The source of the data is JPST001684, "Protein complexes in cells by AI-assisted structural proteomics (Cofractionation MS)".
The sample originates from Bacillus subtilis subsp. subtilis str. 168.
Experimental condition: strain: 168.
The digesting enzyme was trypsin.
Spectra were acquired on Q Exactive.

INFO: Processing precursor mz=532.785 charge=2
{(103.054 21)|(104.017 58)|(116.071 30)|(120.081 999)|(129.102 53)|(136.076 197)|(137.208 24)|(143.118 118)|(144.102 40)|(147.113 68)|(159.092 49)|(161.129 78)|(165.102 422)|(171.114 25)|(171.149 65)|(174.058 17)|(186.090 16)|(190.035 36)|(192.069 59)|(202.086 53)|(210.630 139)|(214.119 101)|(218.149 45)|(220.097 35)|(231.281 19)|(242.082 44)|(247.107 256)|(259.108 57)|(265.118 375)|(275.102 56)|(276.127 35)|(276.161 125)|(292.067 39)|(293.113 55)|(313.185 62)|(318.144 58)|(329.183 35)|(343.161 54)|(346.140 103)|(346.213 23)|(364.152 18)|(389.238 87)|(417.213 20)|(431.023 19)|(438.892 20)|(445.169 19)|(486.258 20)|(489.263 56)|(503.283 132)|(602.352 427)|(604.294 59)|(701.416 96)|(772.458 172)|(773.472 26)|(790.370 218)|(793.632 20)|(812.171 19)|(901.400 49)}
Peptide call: no confident match
Observed mass: 1063.555 Da